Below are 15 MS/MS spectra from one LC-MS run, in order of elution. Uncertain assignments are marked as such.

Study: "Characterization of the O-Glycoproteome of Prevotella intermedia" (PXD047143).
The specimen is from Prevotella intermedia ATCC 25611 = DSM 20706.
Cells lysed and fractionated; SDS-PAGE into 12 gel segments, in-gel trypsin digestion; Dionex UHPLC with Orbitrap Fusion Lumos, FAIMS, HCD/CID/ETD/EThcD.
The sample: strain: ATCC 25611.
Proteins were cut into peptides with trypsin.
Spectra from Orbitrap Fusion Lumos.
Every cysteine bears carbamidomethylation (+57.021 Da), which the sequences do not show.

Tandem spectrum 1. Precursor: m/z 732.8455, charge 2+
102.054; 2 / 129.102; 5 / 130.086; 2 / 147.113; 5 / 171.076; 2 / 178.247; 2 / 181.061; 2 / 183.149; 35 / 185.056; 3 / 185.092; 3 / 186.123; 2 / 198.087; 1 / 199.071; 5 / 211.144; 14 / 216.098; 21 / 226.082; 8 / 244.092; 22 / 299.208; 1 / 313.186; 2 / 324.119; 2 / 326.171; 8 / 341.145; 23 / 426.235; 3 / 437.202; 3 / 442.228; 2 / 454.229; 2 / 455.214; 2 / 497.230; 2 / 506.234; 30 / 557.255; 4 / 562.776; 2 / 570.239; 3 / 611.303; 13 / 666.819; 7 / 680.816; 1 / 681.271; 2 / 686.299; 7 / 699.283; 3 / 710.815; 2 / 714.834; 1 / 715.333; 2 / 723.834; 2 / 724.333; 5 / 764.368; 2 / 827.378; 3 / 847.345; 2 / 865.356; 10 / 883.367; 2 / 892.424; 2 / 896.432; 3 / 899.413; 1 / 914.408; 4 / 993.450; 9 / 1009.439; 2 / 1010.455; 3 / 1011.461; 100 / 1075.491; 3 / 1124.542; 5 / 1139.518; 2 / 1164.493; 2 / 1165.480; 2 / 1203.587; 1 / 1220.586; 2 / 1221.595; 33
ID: not identified

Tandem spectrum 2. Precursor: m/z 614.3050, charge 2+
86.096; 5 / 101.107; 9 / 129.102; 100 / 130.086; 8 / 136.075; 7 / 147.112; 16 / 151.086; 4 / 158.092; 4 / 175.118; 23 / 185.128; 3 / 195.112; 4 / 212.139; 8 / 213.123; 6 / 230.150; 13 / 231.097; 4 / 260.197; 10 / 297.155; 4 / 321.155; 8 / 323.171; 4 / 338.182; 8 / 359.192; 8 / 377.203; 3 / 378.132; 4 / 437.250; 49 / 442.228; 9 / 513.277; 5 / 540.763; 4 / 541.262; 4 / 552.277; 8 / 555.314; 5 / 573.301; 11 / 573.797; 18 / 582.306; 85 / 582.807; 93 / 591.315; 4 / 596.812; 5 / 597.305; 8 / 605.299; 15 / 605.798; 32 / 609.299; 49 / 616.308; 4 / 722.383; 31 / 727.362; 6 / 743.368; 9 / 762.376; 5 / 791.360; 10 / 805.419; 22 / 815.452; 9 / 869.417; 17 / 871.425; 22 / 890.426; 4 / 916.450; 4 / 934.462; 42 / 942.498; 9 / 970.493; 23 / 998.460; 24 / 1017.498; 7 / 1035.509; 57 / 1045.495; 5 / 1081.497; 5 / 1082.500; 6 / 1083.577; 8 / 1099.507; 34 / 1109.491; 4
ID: KTEM(ox)LGDVYR
Estimated probability: 0.75
Not ruled out: anything else 0.25
Interpreted peaks: imm(L/I) at 86.096 | a1 at 101.107 | imm(Y) at 136.075 | y1-17 at 158.092 | y1 at 175.118 | b2-18 at 212.139 | b2-17 at 213.123 | b2 at 230.150 | y2-17 at 321.155 | y2 at 338.182 | b3 at 359.192 | int(TEM(ox)) at 378.132 | y3 at 437.250 | b4-64 at 442.228 | y4 at 552.277 | b5-64 at 555.314 | precursor-64^2+ at 582.306 | precursor-64^2+ M+1 at 582.807 | precursor-18^2+ at 605.299 | y5 at 609.299 | y6 at 722.383 | b7-64 at 727.362 | b7 at 791.360 | y7-64 at 805.419 | y7 at 869.417 | b8 at 890.426 | y8-64 at 934.462 | y8 at 998.460 | y9-64 at 1035.509 | y9-18 at 1081.497 | y9-18 M+1 at 1082.500 | y9 at 1099.507

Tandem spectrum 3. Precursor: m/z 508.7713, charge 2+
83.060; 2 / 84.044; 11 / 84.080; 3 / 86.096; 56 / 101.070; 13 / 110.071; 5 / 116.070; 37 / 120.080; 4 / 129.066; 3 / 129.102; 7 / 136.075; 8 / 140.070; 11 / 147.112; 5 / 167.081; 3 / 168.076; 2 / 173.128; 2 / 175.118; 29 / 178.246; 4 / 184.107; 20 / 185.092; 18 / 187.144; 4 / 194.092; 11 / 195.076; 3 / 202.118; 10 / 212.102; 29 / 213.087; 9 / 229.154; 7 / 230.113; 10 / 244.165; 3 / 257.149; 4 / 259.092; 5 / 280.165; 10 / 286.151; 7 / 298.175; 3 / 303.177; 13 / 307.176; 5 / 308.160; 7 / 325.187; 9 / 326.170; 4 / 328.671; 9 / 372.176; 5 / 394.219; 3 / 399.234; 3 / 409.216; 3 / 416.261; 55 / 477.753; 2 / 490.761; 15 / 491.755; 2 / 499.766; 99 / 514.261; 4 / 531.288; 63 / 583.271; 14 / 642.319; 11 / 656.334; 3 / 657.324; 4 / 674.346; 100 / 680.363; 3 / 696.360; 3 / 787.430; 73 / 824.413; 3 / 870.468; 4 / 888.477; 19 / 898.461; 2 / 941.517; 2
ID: QTIE(me)DLQR
Estimated probability: 0.90
Mods: methylation on E4
Precursor mass error: -1.7 ppm
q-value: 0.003
Order not fixed by the main ion series: none
Interpreted peaks: imm(Q-17) at 84.044 | imm(L/I) at 86.096 | a1 at 101.070 | y1 at 175.118 | a2 at 202.118 | b2-18 at 212.102 | b2-17 at 213.087 | int(IE(me)-28) at 229.154 | b2 at 230.113 | int(IE(me)) at 257.149 | int(E(me)D) at 259.092 | y2-17 at 286.151 | y2 at 303.177 | b3-18 at 325.187 | b3-17 at 326.170 | y5-18^2+ at 328.671 | int(IE(me)D) at 372.176 | y6^2+ at 394.219 | y3-17 at 399.234 | y3 at 416.261 | precursor-18^2+ at 499.766 | y4-17 at 514.261 | y4 at 531.288 | b5-18 at 583.271 | y5-18 at 656.334 | y5-17 at 657.324 | y5 at 674.346 | b6-18 at 696.360 | y6 at 787.430 | b7-18 at 824.413 | y7-18 at 870.468 | y7 at 888.477

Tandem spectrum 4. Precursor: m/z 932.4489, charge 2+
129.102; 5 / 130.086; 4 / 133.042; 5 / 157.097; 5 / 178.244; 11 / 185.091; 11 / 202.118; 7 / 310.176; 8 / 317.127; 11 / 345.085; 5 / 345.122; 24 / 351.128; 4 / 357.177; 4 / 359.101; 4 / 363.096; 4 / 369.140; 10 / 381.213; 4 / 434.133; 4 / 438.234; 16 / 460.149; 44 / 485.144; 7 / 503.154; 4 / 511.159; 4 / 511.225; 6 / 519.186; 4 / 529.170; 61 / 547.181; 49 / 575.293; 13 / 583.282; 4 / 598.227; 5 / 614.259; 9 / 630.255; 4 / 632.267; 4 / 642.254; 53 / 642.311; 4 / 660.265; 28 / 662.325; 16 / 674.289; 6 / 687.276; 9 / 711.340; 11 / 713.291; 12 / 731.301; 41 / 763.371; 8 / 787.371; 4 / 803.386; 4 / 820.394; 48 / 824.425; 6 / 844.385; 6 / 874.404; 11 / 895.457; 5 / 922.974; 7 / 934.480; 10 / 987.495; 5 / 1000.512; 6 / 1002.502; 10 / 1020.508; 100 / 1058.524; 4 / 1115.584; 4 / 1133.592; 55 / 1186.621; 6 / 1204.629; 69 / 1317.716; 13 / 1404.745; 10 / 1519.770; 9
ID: (+26)-TGCDSLAISIGTSHGAYK
Estimated probability: 0.90
Mods: an acetaldehyde adduct on the N-terminus
Precursor mass error: -0.0 ppm
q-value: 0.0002
Protein's organism: Prevotella intermedia
Order not fixed by the main ion series: T1-G2, S9-I10, Y17-K18
Interpreted peaks: y1-18 at 129.102 | y1-17 at 130.086 | imm(C(cam)) at 133.042 | a2 at 157.097 | b2 at 185.091 | y2 at 310.176 | a3 at 317.127 | int(CDS-18) at 345.085 | b3 at 345.122 | int(CDS) at 363.096 | y3 at 381.213 | y4 at 438.234 | b4 at 460.149 | a5 at 519.186 | b5-18 at 529.170 | b5 at 547.181 | y5 at 575.293 | a6 at 632.267 | b6-18 at 642.254 | b6 at 660.265 | y6 at 662.325 | b7-18 at 713.291 | b7 at 731.301 | y7 at 763.371 | y8 at 820.394 | b8 at 844.385 | y10-18 at 1002.502 | y10 at 1020.508 | y11-18 at 1115.584 | y11 at 1133.592 | y12-18 at 1186.621 | y12 at 1204.629 | y13 at 1317.716 | y14 at 1404.745 | y15 at 1519.770

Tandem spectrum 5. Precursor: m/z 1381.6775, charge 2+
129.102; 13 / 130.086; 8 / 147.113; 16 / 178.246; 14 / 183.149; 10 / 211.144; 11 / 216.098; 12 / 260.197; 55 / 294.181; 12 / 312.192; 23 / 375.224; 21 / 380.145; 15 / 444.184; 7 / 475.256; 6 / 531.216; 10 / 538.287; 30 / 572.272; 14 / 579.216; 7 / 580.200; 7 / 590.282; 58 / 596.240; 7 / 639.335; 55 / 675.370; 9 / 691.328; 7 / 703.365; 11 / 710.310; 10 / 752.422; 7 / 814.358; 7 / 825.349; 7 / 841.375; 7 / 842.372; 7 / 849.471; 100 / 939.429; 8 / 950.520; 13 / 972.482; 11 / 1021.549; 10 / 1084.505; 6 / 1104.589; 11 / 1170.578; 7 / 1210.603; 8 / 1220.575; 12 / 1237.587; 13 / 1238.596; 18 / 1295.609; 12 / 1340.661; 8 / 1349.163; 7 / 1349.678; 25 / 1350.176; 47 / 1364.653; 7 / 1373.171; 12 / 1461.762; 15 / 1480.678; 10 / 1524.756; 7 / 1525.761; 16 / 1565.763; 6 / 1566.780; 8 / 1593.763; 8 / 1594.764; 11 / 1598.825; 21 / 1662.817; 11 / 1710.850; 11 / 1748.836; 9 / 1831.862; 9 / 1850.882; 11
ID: TNNNSTLNLQHGGEIM(ox)ATPLTYDIK as its M+1 isotope
Estimated probability: 0.99
Mods: oxidation on M16
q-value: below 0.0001
Order not fixed by the main ion series: T1-N2, T6-L9, Q10-H11, G12-E14
Interpreted peaks: y1-18 at 129.102 | y1-17 at 130.086 | y1 at 147.113 | int(PL-28) at 183.149 | int(PL) at 211.144 | b2 at 216.098 | y2 at 260.197 | int(TPL-18) at 294.181 | int(TPL) at 312.192 | y3 at 375.224 | int(TYD) at 380.145 | b4 at 444.184 | int(PLTY) at 475.256 | b5 at 531.216 | y4 at 538.287 | int(PLTYD) at 590.282 | y5 at 639.335 | int(PLTYDI) at 703.365 | y6 at 752.422 | b8-18 at 841.375 | b8-17 at 842.372 | y7 at 849.471 | y8 at 950.520 | b9 at 972.482 | y9 at 1021.549 | y10-64 at 1104.589 | b11-17 at 1220.575 | b11 at 1237.587 | b11 M+1 at 1238.596 | b14 at 1480.678 | y14 at 1524.756 | y14 M+1 at 1525.761 | a15 at 1565.763 | a15 M+1 at 1566.780 | b15 at 1593.763 | b15 M+1 at 1594.764

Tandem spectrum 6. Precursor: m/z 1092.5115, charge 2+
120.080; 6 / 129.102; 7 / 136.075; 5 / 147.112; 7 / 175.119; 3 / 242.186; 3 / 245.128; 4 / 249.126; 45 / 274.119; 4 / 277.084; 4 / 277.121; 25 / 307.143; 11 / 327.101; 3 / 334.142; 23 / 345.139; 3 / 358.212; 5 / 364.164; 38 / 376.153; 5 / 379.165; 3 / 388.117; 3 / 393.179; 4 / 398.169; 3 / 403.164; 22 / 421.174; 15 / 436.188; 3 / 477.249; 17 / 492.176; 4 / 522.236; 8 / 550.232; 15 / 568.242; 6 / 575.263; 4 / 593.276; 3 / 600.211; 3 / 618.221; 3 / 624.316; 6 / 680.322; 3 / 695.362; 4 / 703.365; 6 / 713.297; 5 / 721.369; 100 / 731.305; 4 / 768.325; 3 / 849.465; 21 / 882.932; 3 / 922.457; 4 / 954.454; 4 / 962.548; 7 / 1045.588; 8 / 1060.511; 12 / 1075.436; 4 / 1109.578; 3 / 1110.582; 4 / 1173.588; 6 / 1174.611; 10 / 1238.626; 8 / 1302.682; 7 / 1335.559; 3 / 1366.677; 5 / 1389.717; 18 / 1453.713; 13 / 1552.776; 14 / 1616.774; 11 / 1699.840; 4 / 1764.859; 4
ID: M(diox)IGSFYSQEM(ox)LKPFIGCK
Estimated probability: 0.90
Mods: dioxidation on M1 and oxidation on M10
Precursor mass error: -0.8 ppm
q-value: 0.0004
Order not fixed by the main ion series: M1-I2
Interpreted peaks: imm(F) at 120.080 | y1-18 at 129.102 | imm(Y) at 136.075 | y1 at 147.112 | int(LK) at 242.186 | int(PF) at 245.128 | a2 at 249.126 | int(EM(ox)) at 277.084 | b2 at 277.121 | y2 at 307.143 | b3 at 334.142 | int(SQE) at 345.139 | int(PFI) at 358.212 | y3 at 364.164 | a4 at 393.179 | int(SFY) at 398.169 | b4-18 at 403.164 | b4 at 421.174 | y4 at 477.249 | int(SQEM(ox)) at 492.176 | b5-18 at 550.232 | b5 at 568.242 | int(PFIGC) at 575.263 | y5 at 624.316 | b6-18 at 713.297 | y6 at 721.369 | b6 at 731.305 | y7 at 849.465 | y16-64^2+ at 922.457 | y16^2+ at 954.454 | y8 at 962.548 | y9-64 at 1045.588 | precursor-64^2+ at 1060.511 | b9 at 1075.436 | y9 at 1109.578 | y10 at 1238.626 | y11-64 at 1302.682 | b11 at 1335.559 | y11 at 1366.677 | y12-64 at 1389.717 | y12 at 1453.713 | y13-64 at 1552.776 | y13 at 1616.774 | y14-64 at 1699.840

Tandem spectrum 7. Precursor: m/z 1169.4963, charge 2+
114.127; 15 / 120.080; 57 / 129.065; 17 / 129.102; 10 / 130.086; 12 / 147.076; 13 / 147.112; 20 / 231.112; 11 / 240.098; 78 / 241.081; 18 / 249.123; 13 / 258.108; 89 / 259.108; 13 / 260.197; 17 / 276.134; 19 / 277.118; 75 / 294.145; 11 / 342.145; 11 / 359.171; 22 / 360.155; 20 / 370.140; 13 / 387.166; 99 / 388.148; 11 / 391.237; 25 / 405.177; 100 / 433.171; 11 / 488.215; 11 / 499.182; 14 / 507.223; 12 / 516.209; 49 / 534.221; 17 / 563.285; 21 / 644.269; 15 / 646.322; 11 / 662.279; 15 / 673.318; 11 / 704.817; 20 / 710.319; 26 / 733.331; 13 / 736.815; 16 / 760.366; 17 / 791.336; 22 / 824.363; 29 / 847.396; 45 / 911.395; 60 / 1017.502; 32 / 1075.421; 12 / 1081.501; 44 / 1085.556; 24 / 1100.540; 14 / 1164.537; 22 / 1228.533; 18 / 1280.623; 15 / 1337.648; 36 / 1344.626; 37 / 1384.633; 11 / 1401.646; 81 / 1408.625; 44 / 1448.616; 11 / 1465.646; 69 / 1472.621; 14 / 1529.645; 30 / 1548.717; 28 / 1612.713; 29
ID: EQFEQFGPMM(diox)GLSNM(ox)GDMIK
Estimated probability: 0.45
Not ruled out: EQFEQFGPM(diox)MGLSNM(ox)GDMIK 0.40
The site of the modification is ambiguous.
Interpreted peaks for the leading candidate: imm(F) at 120.080 | y1-18 at 129.102 | y1-17 at 130.086 | y1 at 147.112 | b2-18 at 240.098 | b2-17 at 241.081 | int(FE-28) at 249.123 | b2 at 258.108 | int(FE-18) at 259.108 | y2 at 260.197 | int(QF) at 276.134 | int(FE) at 277.118 | b3-18 at 387.166 | b3-17 at 388.148 | y3 at 391.237 | b3 at 405.177 | b4-18 at 516.209 | b4 at 534.221 | y5 at 563.285 | b5-18 at 644.269 | y6-64 at 646.322 | b5 at 662.279 | y13-64^2+ at 704.817 | y6 at 710.319 | y13^2+ at 736.815 | y7-64 at 760.366 | b6-18 at 791.336 | y7 at 824.363 | y8-64 at 847.396 | y8 at 911.395 | y10-64 at 1017.502 | y10 at 1081.501 | y13-64 at 1408.625 | y14-64 at 1465.646 | y13 at 1472.621 | y14 at 1529.645 | y15-64 at 1612.713

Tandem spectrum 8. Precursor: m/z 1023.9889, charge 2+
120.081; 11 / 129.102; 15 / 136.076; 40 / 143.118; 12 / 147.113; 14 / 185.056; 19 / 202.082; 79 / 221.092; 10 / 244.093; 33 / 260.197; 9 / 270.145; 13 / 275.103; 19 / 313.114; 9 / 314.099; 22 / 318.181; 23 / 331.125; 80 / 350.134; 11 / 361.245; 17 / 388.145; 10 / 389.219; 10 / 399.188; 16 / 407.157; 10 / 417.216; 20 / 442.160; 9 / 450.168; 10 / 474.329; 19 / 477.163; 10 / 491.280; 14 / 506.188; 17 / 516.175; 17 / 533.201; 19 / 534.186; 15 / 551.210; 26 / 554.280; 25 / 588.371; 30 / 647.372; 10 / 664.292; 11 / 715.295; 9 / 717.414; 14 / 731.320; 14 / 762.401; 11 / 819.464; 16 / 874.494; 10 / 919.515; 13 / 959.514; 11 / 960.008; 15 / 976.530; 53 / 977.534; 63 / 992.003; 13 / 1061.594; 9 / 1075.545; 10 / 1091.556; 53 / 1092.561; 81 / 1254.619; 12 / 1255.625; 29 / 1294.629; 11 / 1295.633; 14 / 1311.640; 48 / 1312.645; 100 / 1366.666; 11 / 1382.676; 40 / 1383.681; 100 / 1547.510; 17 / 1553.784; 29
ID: SNEYGIAGYN(deam)GTTENLTIK as its M+1 isotope
Estimated probability: 0.90
Mods: deamidation on N10
Order not fixed by the main ion series: S1-N2, Y4-G5
Interpreted peaks: y1-18 at 129.102 | imm(Y) at 136.076 | y1 at 147.113 | b2-17 at 185.056 | b2 at 202.082 | int(YG) at 221.092 | int(NE) at 244.093 | y2 at 260.197 | b3-18 at 313.114 | b3-17 at 314.099 | b3 at 331.125 | int(EYG) at 350.134 | y3 at 361.245 | int(NEY) at 407.157 | y4 at 474.329 | b4-17 at 477.163 | b5-18 at 533.201 | b5-17 at 534.186 | b5 at 551.210 | y5 at 588.371 | b6 at 664.292 | y6 at 717.414 | y8 at 919.515 | y9 at 976.530 | y9 M+1 at 977.534 | y10 at 1091.556 | y10 M+1 at 1092.561 | y11 at 1254.619 | y11 M+1 at 1255.625 | y12 at 1311.640 | y12 M+1 at 1312.645 | y13 at 1382.676 | y13 M+1 at 1383.681

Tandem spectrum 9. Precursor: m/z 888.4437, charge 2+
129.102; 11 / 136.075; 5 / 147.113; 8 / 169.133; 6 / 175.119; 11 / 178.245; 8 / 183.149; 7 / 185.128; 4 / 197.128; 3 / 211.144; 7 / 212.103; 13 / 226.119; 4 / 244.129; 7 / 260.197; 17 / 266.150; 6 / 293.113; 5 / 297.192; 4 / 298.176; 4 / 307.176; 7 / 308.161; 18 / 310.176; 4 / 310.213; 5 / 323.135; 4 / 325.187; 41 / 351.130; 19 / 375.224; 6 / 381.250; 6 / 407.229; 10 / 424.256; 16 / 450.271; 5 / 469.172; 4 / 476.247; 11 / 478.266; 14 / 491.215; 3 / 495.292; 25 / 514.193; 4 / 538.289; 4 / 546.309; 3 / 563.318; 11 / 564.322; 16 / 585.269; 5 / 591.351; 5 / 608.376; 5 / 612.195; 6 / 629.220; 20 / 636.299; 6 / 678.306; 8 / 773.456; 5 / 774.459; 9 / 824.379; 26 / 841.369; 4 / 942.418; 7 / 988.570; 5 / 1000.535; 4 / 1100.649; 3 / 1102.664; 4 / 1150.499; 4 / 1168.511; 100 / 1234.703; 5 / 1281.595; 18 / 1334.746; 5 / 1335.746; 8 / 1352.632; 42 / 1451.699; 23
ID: no confident match

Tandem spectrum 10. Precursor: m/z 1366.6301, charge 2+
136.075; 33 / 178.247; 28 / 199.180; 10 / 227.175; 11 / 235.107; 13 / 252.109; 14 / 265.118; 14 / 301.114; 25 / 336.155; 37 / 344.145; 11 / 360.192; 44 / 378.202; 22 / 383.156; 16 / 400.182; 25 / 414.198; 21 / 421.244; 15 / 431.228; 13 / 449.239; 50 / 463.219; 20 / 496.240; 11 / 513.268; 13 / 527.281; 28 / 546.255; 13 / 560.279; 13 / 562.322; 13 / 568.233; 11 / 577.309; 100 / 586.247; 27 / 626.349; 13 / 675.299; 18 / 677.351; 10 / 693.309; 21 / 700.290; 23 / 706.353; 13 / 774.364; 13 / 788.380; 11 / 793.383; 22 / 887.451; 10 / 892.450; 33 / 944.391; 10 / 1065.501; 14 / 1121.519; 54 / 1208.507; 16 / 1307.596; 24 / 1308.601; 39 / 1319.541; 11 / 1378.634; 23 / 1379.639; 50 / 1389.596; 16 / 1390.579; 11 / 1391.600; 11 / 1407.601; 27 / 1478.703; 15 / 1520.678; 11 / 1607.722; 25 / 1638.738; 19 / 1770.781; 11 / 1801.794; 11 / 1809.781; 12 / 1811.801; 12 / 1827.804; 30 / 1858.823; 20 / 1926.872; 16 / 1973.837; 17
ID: no confident match

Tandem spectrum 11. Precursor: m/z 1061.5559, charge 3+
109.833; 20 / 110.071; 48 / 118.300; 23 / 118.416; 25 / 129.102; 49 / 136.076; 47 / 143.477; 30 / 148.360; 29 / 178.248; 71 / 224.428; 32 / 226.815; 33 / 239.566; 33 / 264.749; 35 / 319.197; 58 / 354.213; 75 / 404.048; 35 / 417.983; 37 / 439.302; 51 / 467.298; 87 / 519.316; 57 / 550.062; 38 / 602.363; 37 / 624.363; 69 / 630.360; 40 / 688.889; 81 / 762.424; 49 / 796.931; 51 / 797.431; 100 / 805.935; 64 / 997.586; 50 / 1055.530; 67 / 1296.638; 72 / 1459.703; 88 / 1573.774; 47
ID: (+26)-KGAAIYKPAALHEFSLYLEGEWYSLTAK
Estimated probability: 0.30
Not ruled out: anything else 0.70
Interpreted peaks: imm(H) at 110.071 | y1-18 at 129.102 | imm(Y) at 136.076 | y3 at 319.197 | b4 at 354.213 | a5 at 439.302 | b5 at 467.298 | y5 at 519.316 | a6 at 602.363 | b12^2+ at 624.363 | b6 at 630.360 | b13^2+ at 688.889 | b14^2+ at 762.424 | b15-18^2+ at 796.931 | b15-17^2+ at 797.431 | b15^2+ at 805.935 | b10 at 997.586 | y11 at 1296.638 | y12 at 1459.703

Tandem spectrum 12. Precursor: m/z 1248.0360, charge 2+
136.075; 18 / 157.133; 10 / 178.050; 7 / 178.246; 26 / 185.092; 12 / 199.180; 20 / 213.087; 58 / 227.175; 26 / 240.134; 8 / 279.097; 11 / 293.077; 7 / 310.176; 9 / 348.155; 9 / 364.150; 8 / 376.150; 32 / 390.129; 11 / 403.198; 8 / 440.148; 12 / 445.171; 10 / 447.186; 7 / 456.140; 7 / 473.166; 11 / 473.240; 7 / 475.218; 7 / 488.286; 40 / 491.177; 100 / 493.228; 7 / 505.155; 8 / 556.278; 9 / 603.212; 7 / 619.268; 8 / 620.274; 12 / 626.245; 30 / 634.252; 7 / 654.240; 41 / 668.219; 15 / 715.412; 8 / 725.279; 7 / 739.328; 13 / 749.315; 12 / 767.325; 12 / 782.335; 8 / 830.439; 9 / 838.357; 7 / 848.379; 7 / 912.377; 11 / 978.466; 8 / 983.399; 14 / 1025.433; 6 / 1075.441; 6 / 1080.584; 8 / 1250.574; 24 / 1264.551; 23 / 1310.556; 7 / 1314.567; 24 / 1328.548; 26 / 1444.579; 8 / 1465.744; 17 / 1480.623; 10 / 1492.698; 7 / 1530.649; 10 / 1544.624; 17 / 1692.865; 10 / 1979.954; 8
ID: AIPDYDYIN(deam)DPAAYYEM(ox)YYK
Estimated probability: 0.90
Mods: deamidation on N9 and oxidation on M17
Precursor mass error: +0.5 ppm
Protein's organism: Prevotella intermedia
Order not fixed by the main ion series: A1-Y7, N9-D10, P11-A13, Y19-K20
Interpreted peaks: imm(Y) at 136.075 | a2 at 157.133 | y2 at 310.176 | y3 at 473.240 | y4-64 at 556.278 | y4 at 620.274 | y5 at 749.315 | b7 at 838.357 | y6-64 at 848.379 | y6 at 912.377 | y7 at 1075.441 | y10-64 at 1250.574 | y10 at 1314.567 | y12-64 at 1480.623 | y12 at 1544.624

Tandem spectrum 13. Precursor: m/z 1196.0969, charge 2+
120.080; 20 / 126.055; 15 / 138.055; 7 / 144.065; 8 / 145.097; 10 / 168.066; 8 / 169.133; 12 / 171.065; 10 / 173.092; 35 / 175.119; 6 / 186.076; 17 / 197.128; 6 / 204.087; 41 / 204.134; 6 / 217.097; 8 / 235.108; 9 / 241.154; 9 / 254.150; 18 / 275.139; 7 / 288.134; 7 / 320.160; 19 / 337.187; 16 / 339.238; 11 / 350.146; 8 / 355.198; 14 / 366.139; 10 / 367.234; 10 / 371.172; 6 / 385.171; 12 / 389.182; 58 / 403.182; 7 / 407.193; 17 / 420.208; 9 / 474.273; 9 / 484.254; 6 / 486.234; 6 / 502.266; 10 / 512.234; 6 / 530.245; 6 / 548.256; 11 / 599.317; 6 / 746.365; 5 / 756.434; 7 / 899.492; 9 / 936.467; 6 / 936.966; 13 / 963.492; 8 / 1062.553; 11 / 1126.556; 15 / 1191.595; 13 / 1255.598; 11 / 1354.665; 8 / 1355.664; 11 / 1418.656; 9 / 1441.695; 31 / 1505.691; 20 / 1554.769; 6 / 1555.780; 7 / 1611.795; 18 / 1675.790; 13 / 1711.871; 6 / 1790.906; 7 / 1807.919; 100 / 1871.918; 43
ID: TAFSIPVGISYEYE(me)NVM(ox)LTAR
Estimated probability: 0.80
Not ruled out: anything else 0.20
Interpreted peaks: imm(F) at 120.080 | a2 at 145.097 | b2 at 173.092 | y1 at 175.119 | int(PVG) at 254.150 | b3 at 320.160 | int(IPVG) at 367.234 | b4-18 at 389.182 | b4 at 407.193 | b5-18 at 502.266 | b6-18 at 599.317 | y7-64 at 756.434 | y8-64 at 899.492 | y16^2+ at 936.467 | y16^2+ M+1 at 936.966 | y8 at 963.492 | y9-64 at 1062.553 | y9 at 1126.556 | y10-64 at 1191.595 | y10 at 1255.598 | y11-64 at 1354.665 | y11-64 M+1 at 1355.664 | y11 at 1418.656 | y12-64 at 1441.695 | y12 at 1505.691 | y13-64 at 1554.769 | y13-64 M+1 at 1555.780 | y14-64 at 1611.795 | y14 at 1675.790 | y16-64 at 1807.919 | y16 at 1871.918

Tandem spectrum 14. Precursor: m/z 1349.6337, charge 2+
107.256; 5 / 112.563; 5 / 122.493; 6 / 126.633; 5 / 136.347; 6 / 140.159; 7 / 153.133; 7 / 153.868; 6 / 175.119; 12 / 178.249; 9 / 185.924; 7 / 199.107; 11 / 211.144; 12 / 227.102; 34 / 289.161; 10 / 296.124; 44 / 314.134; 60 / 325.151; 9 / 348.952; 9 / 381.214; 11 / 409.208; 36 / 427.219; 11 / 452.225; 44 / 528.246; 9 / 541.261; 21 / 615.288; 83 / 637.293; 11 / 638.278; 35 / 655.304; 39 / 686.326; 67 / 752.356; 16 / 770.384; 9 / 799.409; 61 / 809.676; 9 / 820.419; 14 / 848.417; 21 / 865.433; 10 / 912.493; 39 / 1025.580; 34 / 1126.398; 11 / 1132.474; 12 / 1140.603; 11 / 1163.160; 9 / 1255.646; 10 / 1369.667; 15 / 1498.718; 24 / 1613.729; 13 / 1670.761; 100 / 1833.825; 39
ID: (+26)-EASINNPLYGDENDDIILAYYNR
Estimated probability: 0.90
Mods: an acetaldehyde adduct on the N-terminus
Precursor mass error: -1.1 ppm
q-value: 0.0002
Order not fixed by the main ion series: E1-A2, N13-D14
Interpreted peaks: y1 at 175.119 | a2 at 199.107 | int(PL) at 211.144 | b2 at 227.102 | y2 at 289.161 | b3-18 at 296.124 | b3 at 314.134 | b4-18 at 409.208 | b4 at 427.219 | y3 at 452.225 | b5 at 541.261 | y4 at 615.288 | b6-18 at 637.293 | b6-17 at 638.278 | b6 at 655.304 | y5 at 686.326 | b7 at 752.356 | y6 at 799.409 | b8-17 at 848.417 | b8 at 865.433 | y7 at 912.493 | y8 at 1025.580 | y9 at 1140.603 | y11 at 1369.667 | y12 at 1498.718 | y13 at 1613.729 | y14 at 1670.761 | y15 at 1833.825

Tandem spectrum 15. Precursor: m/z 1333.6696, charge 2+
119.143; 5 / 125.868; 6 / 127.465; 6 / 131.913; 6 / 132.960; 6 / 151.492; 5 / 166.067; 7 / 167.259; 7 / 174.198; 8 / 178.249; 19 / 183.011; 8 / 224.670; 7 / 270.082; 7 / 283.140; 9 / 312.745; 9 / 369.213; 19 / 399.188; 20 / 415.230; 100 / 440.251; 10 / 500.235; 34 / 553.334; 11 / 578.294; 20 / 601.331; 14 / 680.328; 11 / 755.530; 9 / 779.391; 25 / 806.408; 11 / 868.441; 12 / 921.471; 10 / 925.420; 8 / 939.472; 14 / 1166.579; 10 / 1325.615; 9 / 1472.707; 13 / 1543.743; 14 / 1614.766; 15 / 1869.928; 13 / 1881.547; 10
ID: (ac)-LDQTPTVAAIAAFQDYLDLYPNGK
Estimated probability: 0.85
Not ruled out: anything else 0.15
Mods: acetylation on the N-terminus
Precursor mass error: -1.1 ppm
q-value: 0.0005
Order not fixed by the main ion series: L1-Q3, P5-V7, F13-L17, D18-L19, P21-K24
Interpreted peaks: int(PTVA) at 369.213 | b3 at 399.188 | y4 at 415.230 | int(PTVAA) at 440.251 | b4 at 500.235 | int(PTVAAI) at 553.334 | y5 at 578.294 | b6-18 at 680.328 | b7-18 at 779.391 | y7 at 806.408 | b8 at 868.441 | b9-18 at 921.471 | b9 at 939.472 | y12 at 1472.707 | y13 at 1543.743 | y14 at 1614.766 | y17 at 1869.928